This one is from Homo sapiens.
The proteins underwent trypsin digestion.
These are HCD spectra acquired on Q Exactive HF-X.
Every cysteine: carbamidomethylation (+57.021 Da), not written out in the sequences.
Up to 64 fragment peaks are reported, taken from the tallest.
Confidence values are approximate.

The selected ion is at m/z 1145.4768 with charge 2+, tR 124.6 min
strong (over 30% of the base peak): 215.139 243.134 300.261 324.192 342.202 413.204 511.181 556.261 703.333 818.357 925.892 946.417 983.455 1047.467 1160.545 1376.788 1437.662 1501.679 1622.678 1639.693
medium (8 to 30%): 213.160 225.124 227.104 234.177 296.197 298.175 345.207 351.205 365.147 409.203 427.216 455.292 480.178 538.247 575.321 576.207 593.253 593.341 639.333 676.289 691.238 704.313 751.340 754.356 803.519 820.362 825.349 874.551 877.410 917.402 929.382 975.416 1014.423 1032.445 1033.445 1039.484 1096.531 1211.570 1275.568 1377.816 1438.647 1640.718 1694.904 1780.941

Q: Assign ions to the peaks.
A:
b2	243.134
b3	342.202
y8	1047.467
y6	818.357
y12	1501.679
y5	703.333
y9	1160.545
y15-H3PO4^2	925.892
a2	215.139
y4	556.261
b3-H2O	324.192
y7	946.417
y2	298.175
y16-H3PO4^2	975.416
y3-H2O	409.203
y10	1275.568
y6-CH4SO	754.356
y3	427.216
y10-CH4SO	1211.570
y12^2	751.340
PE internal	227.104
b8-H3PO4	917.402
b4	455.292
y7-NH3	929.382
y5-CH4SO	639.333
y4-H2O	538.247
b2-H2O	225.124
b9-H3PO4 isotope	1033.445
y2-CH4SO	234.177
LV internal	213.160
b9-H3PO4	1032.445

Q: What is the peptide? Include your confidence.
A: ELVLS(ph)S(ph)PEDLTQDFEEM(ox)K(+4) (high, 99%)

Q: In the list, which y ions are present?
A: y2, y3, y4, y5, y6, y7, y8, y9, y10 and y12.

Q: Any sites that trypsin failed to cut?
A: No.

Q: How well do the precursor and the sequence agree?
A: The mass error is +1.7 ppm, as the calculated m/z is 1145.4748.